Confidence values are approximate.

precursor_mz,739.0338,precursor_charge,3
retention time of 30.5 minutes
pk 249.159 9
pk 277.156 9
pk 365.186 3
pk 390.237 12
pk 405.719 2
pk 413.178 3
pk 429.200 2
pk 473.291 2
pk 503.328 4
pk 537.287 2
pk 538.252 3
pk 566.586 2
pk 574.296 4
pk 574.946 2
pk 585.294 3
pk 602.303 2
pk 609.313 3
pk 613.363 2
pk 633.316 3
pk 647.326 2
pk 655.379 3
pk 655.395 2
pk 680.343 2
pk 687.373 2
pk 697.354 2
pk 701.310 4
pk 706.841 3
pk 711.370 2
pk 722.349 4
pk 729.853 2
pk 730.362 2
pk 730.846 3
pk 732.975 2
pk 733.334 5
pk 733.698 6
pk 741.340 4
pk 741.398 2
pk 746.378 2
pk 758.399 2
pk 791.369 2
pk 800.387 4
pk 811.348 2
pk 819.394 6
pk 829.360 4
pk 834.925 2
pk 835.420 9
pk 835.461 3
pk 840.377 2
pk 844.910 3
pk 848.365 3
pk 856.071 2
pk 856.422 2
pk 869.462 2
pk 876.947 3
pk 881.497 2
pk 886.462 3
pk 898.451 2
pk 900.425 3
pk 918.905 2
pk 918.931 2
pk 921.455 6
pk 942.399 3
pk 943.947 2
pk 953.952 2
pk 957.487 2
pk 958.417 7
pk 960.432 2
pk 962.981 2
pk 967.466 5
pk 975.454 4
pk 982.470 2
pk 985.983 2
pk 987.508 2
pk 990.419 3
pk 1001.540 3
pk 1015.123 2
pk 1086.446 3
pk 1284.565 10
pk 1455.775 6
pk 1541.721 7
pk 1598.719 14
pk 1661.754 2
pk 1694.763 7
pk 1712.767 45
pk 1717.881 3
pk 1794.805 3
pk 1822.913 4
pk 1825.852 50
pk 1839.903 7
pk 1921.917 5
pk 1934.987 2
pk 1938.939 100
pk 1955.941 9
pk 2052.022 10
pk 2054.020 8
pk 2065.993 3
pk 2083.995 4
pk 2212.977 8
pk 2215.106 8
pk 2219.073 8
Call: YILLNGEKPTQEQYDEFK
Assignment confidence: 99%
Chemical formula: C101H151N23O33 | Theoretical neutral mass: 2214.0845 Da | Error: -2.2 ppm | Explained intensity: 55% | Cleavages seen: 13 of 17 | Organism: Escherichia coli | Precursor neutral mass: 2214.080 Da | Residues whose order the peaks leave open: P9-Q11, D15-E16, F17-K18
Assigned peaks: a2 (249.16), b2 (277.16), b3 (390.24), b4 (503.33), y4 (538.25), y5 (701.31), y11(2+) (706.84), y13-NH3(2+) (791.37), y6-H2O (811.35), y6 (829.36), y14-NH3(2+) (848.37), y7 (958.42), y10 (1284.57), y12 (1541.72), y13 (1598.72), y14-H2O (1694.76), y14 (1712.77), y15 (1825.85), b16 (1921.92), y16 (1938.94), y17 (2052.02)

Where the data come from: The study covers Saccharomyces cerevisiae and Escherichia coli str. K-12 substr. W3110. Experimental condition: extract: newly synthesised protein eluate (amino acid-blocked streptavidin beads). Proteins were cut into peptides with trypsin. For these measurements the instrument was Bruker Daltonics timsTOF series.